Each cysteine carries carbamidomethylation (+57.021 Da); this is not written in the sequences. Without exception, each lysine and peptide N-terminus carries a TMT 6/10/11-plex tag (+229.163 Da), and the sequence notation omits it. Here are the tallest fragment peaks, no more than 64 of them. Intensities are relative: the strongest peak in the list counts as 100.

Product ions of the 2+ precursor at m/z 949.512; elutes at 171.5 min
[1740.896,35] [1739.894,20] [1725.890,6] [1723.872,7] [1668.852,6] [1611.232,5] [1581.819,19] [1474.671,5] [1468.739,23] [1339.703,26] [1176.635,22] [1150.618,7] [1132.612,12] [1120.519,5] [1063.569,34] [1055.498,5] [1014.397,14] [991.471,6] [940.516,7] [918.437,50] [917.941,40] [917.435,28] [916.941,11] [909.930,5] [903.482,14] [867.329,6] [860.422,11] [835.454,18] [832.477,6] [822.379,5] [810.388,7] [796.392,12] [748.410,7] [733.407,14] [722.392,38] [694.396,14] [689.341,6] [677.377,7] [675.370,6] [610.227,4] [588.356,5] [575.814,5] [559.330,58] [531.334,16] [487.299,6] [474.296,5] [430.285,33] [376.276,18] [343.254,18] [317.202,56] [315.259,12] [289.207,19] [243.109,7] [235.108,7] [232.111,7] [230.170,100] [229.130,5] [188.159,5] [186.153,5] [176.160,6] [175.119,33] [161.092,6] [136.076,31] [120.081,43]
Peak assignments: 175.12 is y1, 487.30 is y4, 748.41 is y6, 1176.64 is y10, 1339.70 is y11, 1468.74 is y12, 1581.82 is y13, 317.20 is b1, 430.29 is b2, 559.33 is b3, 722.39 is b4, 1150.62 is b8, 229.13 is y2-NH3, 1132.61 is b8-H2O, 289.21 is a1, 531.33 is a3, 694.40 is a4, 940.52 is prec-H2O^2, 235.11 is SF internal, 243.11 is NQ internal, 120.08 is imm. F, 136.08 is imm. Y, 230.17 is whole tag
Top candidate: SLEYLDLSFNQIAR (secure, 99%)
Modifications: only the fixed ones | Molecular formula: C83[13C]4H137N20[15N]O26 | Bonds covered: 7 of 13 | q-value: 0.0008

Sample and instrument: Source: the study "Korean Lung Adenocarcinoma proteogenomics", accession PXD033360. The analysed material came from Homo sapiens. Conditions of this sample: material: lung tissue; clinical group: never-smoker lung adenocarcinoma without EGFR or ALK alteration; extract: tryptic peptides, high-pH reversed-phase fraction, global proteome; fraction: 7. The protease used was trypsin. Setup: Q Exactive, HCD.